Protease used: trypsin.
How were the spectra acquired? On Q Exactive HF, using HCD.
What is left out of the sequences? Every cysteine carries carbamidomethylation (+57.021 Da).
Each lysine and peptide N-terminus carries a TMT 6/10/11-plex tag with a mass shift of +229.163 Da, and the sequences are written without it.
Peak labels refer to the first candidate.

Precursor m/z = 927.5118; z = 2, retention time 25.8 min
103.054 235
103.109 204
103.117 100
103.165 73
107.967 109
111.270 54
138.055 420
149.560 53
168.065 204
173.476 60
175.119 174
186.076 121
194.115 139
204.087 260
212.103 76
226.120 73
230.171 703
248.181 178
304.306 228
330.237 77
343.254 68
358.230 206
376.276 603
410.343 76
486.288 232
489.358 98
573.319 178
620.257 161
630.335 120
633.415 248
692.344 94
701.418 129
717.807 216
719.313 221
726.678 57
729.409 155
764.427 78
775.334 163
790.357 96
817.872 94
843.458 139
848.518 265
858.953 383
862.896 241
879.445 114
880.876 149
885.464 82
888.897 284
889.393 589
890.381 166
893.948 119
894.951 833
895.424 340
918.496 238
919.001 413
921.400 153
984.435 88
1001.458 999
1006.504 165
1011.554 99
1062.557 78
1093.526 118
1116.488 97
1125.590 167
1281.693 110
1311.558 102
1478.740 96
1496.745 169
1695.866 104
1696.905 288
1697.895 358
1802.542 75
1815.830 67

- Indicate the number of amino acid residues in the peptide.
  Residue count: 14.

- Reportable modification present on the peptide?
  Nope.

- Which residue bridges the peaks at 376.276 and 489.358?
  For a gap of 113.082, the match is leucine or isoleucine (L/I), with residue mass 113.084.

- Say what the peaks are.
  376.276: y1 +K | 489.358: y2 +L | 633.415: y4 +GS | 848.518: y6 +SQ | 1011.554: y7 +Y | 1125.590: y8 +N | 1281.693: y10 +GV | 358.230: b2 +GA | 486.288: b3 +Q | 573.319: b4 +S | 630.335: b5 +G | 729.409: b6 +V | 843.458: b7 +N | 1006.504: b8 +Y | 1093.526: b9 +S | 1478.740: b13 | 330.237: a2 | 701.418: a6 | 918.496: prec-H2O(2+) | 919.001: prec-NH3(2+) | 230.171: tag ion

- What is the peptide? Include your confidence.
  {"GAQSGVNYSQGSLK": "near certain, 99%"}

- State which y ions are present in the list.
  y1, y2, y4, y6, y7, y8 and y10.

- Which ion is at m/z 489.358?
  The identity of the m/z 489.358 peak is y2: the last 2 residues (LK), charge 1+.

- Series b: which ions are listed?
  b2, b3, b4, b5, b6, b7, b8, b9 and b13.

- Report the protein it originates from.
  Quinone oxidoreductase-like protein 2 (B0BNC9), residues 209 to 222 (other genes whose proteins hold it: 1).